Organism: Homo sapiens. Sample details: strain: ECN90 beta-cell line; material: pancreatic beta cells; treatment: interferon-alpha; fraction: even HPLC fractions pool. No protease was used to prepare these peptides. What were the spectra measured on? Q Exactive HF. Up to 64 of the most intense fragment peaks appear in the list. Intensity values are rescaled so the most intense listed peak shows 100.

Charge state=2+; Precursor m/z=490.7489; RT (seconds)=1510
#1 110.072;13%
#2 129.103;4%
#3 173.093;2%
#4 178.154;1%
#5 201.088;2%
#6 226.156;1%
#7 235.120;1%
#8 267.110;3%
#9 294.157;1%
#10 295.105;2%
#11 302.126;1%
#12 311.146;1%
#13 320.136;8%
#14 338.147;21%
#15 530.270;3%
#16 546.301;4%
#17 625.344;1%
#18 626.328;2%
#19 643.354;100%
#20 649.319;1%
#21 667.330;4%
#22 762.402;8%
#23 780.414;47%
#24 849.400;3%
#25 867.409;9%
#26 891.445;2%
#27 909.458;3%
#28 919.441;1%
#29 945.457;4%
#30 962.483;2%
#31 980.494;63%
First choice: AEHPGRNSI
Certainty: 99%
Modifications: none; Error: -0.3 ppm; Explained intensity: 89%; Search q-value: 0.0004; From protein: Periplakin (PPL, O60437); Location: 283-291; Species: Homo sapiens; Observed mass: 979.483 Da
Identified fragments:
y(5)	546.301
y(6) +P	643.354
y(7) +H	780.414
y(8) +E	909.458
b(2) +AE	201.088
b(3) +H	338.147
b(8)	849.400
y(6)-H2O	625.344
y(6)-NH3	626.328
y(7)-H2O	762.402
y(8)-H2O	891.445
b(3)-H2O	320.136
a(2)	173.093
parent	980.494
internal HP	235.120
internal EH	267.110
immonium H	110.072